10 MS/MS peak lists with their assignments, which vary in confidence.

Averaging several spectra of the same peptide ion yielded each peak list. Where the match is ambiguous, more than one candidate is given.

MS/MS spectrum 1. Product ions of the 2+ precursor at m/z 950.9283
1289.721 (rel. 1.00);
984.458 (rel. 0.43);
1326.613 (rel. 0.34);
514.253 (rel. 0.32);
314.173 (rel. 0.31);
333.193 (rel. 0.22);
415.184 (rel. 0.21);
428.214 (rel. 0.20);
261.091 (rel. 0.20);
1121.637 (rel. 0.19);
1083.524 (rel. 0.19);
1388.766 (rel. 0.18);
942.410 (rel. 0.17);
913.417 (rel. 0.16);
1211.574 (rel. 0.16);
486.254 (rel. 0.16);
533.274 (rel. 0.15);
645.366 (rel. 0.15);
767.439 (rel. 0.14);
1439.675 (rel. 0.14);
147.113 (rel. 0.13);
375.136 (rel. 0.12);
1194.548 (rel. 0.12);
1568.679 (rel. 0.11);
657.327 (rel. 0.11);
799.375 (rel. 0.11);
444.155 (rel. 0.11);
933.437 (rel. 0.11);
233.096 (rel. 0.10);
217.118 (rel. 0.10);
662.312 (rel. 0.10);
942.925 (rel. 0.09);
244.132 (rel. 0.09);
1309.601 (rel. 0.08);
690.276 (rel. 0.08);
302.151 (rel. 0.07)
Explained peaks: 147.113 = y1, 233.096 = a2, 261.091 = b2, 333.193 = y2, 375.136 = b3, 444.155 = b4-H2O, 533.274 = y4, 662.312 = y5, 690.276 = b6, 799.375 = y6, 913.417 = y7, 942.410 = parent-NH3^2+, 942.925 = parent-NH3^2+ isotope, 984.458 = y8, 1083.524 = y9, 1194.548 = y10-NH3, 1211.574 = y10, 1326.613 = y11, 1568.679 = b14
ID: MENSLDQVANHEAEWK [0.99]
Elemental formula: C80H121N23O29S
Protein match: DNA topoisomerase 1 (topA, P06612)
Position in protein: 546-561

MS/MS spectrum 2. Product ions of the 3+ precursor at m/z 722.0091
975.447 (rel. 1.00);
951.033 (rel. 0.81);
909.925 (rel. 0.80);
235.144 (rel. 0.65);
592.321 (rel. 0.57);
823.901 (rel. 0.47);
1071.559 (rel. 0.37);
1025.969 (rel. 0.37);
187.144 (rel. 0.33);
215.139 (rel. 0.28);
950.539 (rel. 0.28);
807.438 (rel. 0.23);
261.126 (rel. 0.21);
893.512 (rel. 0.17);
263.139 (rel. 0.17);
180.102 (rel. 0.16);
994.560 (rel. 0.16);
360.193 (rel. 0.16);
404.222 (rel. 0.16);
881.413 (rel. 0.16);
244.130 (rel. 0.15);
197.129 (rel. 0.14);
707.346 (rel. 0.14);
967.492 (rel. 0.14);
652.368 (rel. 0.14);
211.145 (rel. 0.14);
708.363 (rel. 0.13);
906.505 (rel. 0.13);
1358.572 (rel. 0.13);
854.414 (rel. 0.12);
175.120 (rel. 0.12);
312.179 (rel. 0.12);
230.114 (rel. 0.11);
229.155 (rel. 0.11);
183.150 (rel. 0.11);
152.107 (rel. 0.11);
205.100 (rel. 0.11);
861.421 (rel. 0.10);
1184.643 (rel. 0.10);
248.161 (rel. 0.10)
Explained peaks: 175.120 = y1, 187.144 = a2, 197.129 = b2-H2O, 215.139 = b2, 592.321 = y5, 707.346 = y6, 823.901 = y14^2+, 854.414 = y7, 881.413 = y15^2+, 909.925 = y16^2+, 967.492 = y8, 975.447 = y17^2+, 1025.969 = y18^2+
ID: LTMGDSYTRGDIFDGVNFR [0.99]
Elemental formula: C94H142N26O31S

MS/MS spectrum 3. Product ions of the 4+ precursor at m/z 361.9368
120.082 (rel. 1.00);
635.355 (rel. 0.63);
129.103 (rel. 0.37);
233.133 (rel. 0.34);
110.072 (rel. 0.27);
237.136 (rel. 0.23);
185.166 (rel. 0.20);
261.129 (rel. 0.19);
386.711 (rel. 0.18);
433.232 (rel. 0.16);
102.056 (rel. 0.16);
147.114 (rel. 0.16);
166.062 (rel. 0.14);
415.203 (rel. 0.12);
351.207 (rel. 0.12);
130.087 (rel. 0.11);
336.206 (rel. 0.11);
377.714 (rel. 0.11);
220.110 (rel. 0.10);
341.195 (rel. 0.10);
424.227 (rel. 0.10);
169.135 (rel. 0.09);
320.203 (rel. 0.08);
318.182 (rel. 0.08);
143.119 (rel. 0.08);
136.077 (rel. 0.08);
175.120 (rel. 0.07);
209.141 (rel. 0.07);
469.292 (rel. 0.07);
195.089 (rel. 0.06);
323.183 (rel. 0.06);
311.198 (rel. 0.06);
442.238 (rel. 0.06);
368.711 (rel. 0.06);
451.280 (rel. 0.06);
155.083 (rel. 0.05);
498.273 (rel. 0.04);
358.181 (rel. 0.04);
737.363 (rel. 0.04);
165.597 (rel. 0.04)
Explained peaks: 102.056 = Imm-E, 110.072 = Imm-H, 120.082 = Imm-F, 129.103 = y1-H2O, 130.087 = y1-NH3, 147.114 = y1, 155.083 = internal PG, 195.089 = internal GH, 233.133 = a2, 261.129 = b2, 320.203 = y6^2+, 323.183 = y3-H2O, 341.195 = y3, 351.207 = b4-CH4SO, 358.181 = b3, 368.711 = y7-H2O^2+, 377.714 = y7^2+, 415.203 = b4, 442.238 = y8^2+, 451.280 = y4-H2O, 469.292 = y4, 498.273 = b5-CH4SO
ID: M(ox)IPGFEDGIKGHK [0.99]
Elemental formula: C64H101N17O19S
Protein match: Trigger factor (tig, P0A850)
Position in protein: 194-206

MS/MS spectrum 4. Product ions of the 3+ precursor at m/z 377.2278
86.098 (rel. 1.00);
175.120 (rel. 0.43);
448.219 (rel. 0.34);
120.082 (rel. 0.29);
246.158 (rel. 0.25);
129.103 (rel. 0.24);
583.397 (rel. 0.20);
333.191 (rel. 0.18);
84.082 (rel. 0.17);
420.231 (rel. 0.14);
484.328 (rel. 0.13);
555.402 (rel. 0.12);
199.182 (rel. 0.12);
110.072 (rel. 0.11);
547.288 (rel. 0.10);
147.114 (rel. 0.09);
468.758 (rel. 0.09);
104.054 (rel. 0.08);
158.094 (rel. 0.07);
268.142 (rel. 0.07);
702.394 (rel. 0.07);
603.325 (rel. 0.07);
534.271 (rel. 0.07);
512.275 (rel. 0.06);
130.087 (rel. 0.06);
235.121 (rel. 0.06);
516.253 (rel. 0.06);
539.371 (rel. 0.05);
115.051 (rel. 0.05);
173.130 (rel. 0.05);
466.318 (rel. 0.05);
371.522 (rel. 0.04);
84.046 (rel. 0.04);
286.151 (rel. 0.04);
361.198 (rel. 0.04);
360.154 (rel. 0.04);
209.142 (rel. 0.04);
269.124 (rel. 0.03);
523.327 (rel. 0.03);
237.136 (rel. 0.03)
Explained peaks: 86.098 = Imm-L/I, 158.094 = y1-NH3, 175.120 = y1, 246.158 = y2, 333.191 = y3, 448.219 = y4, 466.318 = b4-H2O, 484.328 = b4, 547.288 = y5, 555.402 = a5, 583.397 = b5
ID: LRLTVVDSAR [0.99]
Elemental formula: C48H88N16O15

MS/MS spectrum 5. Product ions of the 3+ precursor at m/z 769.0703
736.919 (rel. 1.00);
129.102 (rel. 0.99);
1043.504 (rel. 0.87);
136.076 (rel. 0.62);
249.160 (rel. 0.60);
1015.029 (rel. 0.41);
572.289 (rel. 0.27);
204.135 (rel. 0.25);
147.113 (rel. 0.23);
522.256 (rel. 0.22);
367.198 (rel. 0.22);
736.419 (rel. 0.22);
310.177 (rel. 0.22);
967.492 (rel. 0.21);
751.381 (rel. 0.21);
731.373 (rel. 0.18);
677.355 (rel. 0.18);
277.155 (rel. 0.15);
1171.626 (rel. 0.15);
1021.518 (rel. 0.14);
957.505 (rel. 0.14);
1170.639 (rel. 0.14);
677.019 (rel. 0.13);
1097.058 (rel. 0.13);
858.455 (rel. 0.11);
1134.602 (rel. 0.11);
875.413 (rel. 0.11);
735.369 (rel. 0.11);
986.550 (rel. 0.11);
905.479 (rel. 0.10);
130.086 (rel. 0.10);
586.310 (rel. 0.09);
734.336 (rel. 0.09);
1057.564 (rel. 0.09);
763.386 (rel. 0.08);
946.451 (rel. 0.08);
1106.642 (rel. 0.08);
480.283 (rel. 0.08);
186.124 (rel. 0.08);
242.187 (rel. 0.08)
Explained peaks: 129.102 = y1-H2O, 130.086 = y1-NH3, 136.076 = Imm-Y, 147.113 = y1, 186.124 = internal GK, 242.187 = internal LK, 249.160 = a2, 277.155 = b2, 310.177 = y2, 522.256 = y9^2+, 586.310 = y10^2+, 677.019 = y18^3+, 677.355 = y18^3+ isotope, 731.373 = y19^3+, 763.386 = parent-NH3^3+, 858.455 = b16-H2O^2+, 875.413 = y7, 946.451 = y8, 957.505 = y17^2+, 1015.029 = y18^2+, 1021.518 = b9, 1043.504 = y9, 1134.602 = b10
ID: LYN(deam)GKETITLKPASTDYVYK [0.99]
Elemental formula: C106H165N23O34

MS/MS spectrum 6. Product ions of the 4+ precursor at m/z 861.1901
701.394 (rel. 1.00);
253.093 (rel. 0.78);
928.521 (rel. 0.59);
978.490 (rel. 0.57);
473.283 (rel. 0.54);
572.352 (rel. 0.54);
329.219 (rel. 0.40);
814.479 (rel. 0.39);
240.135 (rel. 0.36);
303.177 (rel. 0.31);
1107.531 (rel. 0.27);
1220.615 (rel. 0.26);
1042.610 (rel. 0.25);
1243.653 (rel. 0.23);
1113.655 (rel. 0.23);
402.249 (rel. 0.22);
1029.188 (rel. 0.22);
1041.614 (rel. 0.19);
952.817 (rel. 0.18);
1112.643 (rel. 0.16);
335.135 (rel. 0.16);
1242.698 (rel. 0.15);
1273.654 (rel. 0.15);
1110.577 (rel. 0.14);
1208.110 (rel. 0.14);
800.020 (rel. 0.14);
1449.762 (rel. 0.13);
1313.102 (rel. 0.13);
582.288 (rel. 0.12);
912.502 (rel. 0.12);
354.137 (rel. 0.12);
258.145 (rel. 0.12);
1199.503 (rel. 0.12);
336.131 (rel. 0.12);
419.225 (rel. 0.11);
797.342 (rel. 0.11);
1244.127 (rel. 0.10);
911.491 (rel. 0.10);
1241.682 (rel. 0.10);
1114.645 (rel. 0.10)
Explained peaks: 240.135 = b3-H2O, 258.145 = b3, 335.135 = internal YNG, 419.225 = y4, 582.288 = y5, 978.490 = y9, 1029.188 = y29^3+, 1107.531 = y10, 1110.577 = y20^2+, 1220.615 = y11, 1449.762 = y13
ID: LSGVEVSGN(deam)LAGHSAEIEQLTKIEPGELYNGTK [0.90]
Elemental formula: C149H241N39O54
Protein match: Outer membrane protein assembly factor BamA (bamA, P0A940)
Position in protein: 268-300

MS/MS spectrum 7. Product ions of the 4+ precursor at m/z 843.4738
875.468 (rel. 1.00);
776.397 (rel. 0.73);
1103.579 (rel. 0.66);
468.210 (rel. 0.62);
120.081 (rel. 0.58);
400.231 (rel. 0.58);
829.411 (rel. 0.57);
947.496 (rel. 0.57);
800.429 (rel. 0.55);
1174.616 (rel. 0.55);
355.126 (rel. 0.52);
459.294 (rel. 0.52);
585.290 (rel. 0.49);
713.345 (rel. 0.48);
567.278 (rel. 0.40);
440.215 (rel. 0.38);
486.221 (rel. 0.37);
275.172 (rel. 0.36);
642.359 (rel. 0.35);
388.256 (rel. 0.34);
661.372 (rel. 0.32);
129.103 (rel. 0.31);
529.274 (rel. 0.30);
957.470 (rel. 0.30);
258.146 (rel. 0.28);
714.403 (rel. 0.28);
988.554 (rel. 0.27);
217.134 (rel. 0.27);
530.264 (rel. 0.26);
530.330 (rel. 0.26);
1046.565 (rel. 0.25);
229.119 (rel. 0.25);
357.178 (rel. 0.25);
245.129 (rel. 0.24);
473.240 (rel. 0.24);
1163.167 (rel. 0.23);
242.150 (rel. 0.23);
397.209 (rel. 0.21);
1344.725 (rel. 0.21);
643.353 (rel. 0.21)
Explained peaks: 120.081 = Imm-F, 397.209 = b4, 400.231 = y3, 529.274 = y4, 642.359 = y5, 643.353 = y5 isotope, 714.403 = b21^3+, 800.429 = y7, 947.496 = y8, 1046.565 = y9, 1163.167 = b23^2+
ID: LPGELTIAADKIILAVGQHAELAVFSALEPQR [0.90]
Elemental formula: C153H252N40O45

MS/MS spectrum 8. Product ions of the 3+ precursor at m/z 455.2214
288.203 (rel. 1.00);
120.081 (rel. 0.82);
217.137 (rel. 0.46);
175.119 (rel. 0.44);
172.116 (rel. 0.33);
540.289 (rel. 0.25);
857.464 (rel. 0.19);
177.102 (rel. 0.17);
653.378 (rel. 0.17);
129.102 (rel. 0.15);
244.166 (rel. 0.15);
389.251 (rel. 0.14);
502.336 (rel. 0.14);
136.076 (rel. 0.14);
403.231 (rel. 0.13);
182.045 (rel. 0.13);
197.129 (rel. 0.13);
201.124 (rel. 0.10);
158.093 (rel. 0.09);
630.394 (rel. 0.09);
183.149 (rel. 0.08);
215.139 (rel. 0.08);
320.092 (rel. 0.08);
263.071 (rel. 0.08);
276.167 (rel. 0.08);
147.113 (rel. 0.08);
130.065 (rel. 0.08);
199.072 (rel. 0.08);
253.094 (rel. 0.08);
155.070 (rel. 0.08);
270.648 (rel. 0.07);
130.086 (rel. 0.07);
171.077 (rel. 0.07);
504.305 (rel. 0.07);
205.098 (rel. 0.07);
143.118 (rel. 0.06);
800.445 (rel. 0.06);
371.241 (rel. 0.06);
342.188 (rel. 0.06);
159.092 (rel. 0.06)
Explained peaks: 120.081 = Imm-F, 158.093 = y1-NH3, 175.119 = y1, 177.102 = internal GF-CO, 197.129 = b2-CH4SO, 205.098 = internal GF, 253.094 = internal HD, 270.648 = y4^2+, 288.203 = y2, 403.231 = y3, 540.289 = y4, 653.378 = y5, 800.445 = y6, 857.464 = y7
ID: M(ox)LDMGFIHDIR [0.50]; or MLDM(ox)GFIHDIR [0.45]
Protein match: ATP-dependent RNA helicase RhlE (rhlE, P25888)
Position in protein: 161-171

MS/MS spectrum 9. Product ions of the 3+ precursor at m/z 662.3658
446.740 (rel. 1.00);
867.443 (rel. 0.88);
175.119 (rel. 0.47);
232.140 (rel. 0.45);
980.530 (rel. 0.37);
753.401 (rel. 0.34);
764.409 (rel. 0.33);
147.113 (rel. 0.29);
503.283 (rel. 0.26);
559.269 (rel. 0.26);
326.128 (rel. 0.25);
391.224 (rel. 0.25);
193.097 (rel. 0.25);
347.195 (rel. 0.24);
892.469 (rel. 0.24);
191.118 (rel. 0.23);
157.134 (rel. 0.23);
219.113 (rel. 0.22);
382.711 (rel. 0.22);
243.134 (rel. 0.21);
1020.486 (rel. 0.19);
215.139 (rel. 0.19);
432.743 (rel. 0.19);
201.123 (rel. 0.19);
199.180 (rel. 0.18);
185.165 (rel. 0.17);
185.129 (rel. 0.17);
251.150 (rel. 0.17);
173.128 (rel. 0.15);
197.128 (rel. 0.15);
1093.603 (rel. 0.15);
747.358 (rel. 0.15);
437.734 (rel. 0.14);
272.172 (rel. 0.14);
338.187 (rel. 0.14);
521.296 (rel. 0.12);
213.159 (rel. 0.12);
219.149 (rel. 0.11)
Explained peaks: 175.119 = y1, 338.187 = b6-H2O^2+, 347.195 = b6^2+, 382.711 = b7^2+, 437.734 = b8-H2O^2+, 446.740 = b8^2+, 503.283 = b9^2+, 521.296 = b4, 753.401 = y6, 764.409 = b7, 867.443 = y7, 892.469 = b8, 980.530 = y8, 1093.603 = y9
ID: LRNHTAAQLINGFNFLR [0.99]
Elemental formula: C89H141N29O23
Protein match: HTH-type transcriptional regulatory protein TyrR (tyrR, P07604)
Position in protein: 120-136

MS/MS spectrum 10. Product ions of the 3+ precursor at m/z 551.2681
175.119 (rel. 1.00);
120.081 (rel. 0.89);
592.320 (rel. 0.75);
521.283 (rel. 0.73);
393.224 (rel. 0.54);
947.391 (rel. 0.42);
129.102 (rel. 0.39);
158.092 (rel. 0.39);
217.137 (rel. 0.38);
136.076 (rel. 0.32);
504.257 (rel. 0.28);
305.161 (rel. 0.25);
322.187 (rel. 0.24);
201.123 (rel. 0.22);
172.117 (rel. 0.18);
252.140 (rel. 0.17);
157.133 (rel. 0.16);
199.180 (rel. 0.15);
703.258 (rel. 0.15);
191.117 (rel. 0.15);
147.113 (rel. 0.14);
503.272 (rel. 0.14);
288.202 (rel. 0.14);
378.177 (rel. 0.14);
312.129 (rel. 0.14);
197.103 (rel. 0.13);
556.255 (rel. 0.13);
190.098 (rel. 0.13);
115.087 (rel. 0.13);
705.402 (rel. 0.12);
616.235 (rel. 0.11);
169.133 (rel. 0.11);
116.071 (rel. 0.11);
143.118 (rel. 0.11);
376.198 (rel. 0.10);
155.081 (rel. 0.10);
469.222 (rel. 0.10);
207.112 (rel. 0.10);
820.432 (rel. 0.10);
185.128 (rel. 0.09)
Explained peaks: 120.081 = Imm-F, 157.133 = internal LA-CO, 158.092 = y1-NH3, 175.119 = y1, 185.128 = internal LA, 201.123 = internal LS, 217.137 = a2, 305.161 = y2-NH3, 312.129 = internal SHS, 322.187 = y2, 376.198 = y3-NH3, 393.224 = y3, 469.222 = b4, 503.272 = y4-H2O, 504.257 = y4-NH3, 521.283 = y4, 556.255 = b5, 592.320 = y5, 705.402 = y6, 820.432 = y7, 947.391 = b8
ID: MLSHSFEDLAQAFR [0.99]
Elemental formula: C73H110N20O22S

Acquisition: This sample is of Escherichia coli origin. Fragmentation was carried out by HCD.